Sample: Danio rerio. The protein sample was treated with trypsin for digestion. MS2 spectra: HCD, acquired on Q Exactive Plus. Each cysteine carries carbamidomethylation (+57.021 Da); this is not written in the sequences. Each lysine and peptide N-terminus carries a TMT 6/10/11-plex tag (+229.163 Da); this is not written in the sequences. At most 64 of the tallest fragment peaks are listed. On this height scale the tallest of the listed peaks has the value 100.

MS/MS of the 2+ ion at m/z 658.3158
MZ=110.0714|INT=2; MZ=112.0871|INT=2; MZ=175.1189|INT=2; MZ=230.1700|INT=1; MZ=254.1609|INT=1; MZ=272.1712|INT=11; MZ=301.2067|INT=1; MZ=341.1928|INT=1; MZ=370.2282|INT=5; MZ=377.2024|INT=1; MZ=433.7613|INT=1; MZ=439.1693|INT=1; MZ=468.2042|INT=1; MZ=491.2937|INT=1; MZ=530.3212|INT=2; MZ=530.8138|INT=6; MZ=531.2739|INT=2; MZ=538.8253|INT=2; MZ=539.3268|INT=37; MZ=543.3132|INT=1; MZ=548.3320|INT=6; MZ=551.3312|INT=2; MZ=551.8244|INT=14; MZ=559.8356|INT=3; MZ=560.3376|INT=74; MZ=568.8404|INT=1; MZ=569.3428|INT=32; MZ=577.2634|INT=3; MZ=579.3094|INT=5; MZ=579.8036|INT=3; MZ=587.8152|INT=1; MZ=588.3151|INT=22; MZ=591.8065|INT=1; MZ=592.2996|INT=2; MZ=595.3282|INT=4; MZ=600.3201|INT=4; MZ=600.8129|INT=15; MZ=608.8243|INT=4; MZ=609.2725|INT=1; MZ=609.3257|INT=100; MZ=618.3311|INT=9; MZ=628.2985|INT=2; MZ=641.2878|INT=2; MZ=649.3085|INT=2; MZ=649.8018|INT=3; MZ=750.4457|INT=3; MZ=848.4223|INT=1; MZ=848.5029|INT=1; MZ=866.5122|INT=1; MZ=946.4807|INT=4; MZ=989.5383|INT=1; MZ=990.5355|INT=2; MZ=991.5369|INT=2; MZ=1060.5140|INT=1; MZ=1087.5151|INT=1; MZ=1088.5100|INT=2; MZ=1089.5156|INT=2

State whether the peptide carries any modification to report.
Yes. Modification(s): phosphorylation on S2 and phosphorylation on S6.

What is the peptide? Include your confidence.
AS(ph)PRRS(ph)PR (0.99)

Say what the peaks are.
112.0871 -> immonium R-NH3, 175.1189 -> y1, 230.1700 -> intact tag, 254.1609 -> y2-H2O, 272.1712 -> y2, 301.2067 -> b1, 341.1928 -> y3-H3PO4, 370.2282 -> b2-H3PO4, 439.1693 -> y3, 468.2042 -> b2, 577.2634 -> y4-H2O, 609.3257 -> prec-H3PO4^2, 649.3085 -> prec-H2O^2, 649.8018 -> prec-NH3^2, 750.4457 -> y6-H3PO4, 848.4223 -> y6, 946.4807 -> b6-H3PO4

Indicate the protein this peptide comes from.
Translocon-associated protein subunit alpha isoform X1 (ssr1, A0AC58IPQ8), residues 276 to 283.